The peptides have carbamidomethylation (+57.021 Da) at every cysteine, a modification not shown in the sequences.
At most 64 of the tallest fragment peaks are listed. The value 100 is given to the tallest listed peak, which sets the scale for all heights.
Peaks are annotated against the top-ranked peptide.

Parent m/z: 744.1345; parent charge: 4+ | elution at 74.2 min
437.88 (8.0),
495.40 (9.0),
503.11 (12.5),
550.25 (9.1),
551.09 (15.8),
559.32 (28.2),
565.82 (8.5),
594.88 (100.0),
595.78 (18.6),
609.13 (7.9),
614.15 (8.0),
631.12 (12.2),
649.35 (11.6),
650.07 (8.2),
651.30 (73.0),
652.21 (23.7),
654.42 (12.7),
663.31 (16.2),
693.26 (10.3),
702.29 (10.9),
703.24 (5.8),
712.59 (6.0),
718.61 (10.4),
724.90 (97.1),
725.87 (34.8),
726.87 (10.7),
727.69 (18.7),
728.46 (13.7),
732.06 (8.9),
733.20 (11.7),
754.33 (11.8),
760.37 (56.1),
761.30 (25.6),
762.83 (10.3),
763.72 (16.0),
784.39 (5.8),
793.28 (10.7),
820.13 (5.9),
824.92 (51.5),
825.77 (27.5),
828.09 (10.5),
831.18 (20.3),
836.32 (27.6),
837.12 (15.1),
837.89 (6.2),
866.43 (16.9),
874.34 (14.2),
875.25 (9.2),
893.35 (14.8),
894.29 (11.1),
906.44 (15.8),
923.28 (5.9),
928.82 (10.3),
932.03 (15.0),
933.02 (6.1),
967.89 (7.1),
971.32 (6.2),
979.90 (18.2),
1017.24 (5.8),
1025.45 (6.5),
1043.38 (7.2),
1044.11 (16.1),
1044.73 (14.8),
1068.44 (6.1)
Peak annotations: 594.88 y11^2 | 651.30 y12^2 +I | 724.90 y13^2 +F | 760.37 y14^2 +A | 824.92 y15^2 +E | 932.03 y17^2 +DV | 967.89 y18^2 +A | 1068.44 y20^2 +SD | 663.31 b12^2 | 893.35 b16^2 | 874.34 y8 or y16^2
Ranked matches:
1) EKPLPSWSDADVEAFIAQDPVHGPVLR	99%
Calculated mass: 2972.5032 Da | Precursor error: +1.9 ppm | Backbone bonds with an ion: 8 of 26 | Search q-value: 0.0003 | Order not fixed by the main ion series: E1-W7, S8-D9, D11-V12, A17-R27

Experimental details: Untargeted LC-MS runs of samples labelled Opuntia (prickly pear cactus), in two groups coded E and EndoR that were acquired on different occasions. Digestion of the proteins employed trypsin. Fragmentation was carried out by CID. The fragment scans are low resolution (about ±0.5 m/z).